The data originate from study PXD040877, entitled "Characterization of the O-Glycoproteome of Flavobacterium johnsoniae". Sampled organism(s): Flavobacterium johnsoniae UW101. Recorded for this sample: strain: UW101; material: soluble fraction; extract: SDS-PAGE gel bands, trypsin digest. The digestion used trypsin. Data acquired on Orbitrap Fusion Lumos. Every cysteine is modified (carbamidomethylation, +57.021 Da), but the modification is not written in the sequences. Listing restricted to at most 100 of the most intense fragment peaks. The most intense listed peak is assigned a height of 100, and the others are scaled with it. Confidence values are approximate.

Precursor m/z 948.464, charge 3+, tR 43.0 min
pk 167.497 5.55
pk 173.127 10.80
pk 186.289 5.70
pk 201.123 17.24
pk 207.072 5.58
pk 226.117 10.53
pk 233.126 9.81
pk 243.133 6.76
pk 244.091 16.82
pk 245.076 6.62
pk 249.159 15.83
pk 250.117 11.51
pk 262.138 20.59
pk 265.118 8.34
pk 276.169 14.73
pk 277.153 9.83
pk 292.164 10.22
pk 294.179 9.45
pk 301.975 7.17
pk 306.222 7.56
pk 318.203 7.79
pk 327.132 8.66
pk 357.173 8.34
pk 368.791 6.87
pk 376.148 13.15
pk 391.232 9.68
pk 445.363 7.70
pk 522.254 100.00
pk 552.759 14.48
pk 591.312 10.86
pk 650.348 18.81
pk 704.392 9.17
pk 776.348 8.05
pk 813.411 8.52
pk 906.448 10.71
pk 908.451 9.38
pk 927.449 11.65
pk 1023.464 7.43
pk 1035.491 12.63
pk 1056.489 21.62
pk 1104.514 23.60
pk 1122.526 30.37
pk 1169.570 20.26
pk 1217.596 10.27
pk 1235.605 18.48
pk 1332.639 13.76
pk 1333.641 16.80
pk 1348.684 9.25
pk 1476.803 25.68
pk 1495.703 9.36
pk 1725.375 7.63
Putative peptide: VTFKDLSDESILYYIENYKPYDK
Match confidence: 0.99
Modified residues: none
Elemental formula: C133H195N27O42
From protein: dTTP/UTP pyrophosphatase (Fjoh_2955, A5FFP4)
Location: 131-153
Peak identities: 262.138 is y2, 522.254 is y4, 650.348 is y5, 813.411 is y6, 927.449 is y7, 1056.489 is y8, 1169.570 is y9, 1332.639 is y10, 1495.703 is y11, 201.123 is b2, 591.312 is b5, 704.392 is b6, 906.448 is b8, 1035.491 is b9, 1122.526 is b10, 1235.605 is b11, 1348.684 is b12, 1104.514 is b10-H2O, 552.759 is b10-H2O(2+), 1217.596 is b11-H2O, 173.127 is a2, 243.133 is IE internal, 244.091 is EN internal, 245.076 is DE internal, 249.159 is LY-CO internal, 276.169 is FK internal, 277.153 is LY internal, 292.164 is YK internal, 327.132 is YY internal, 357.173 is IEN internal, 376.148 is PYD internal, 1333.641 is y10 M+1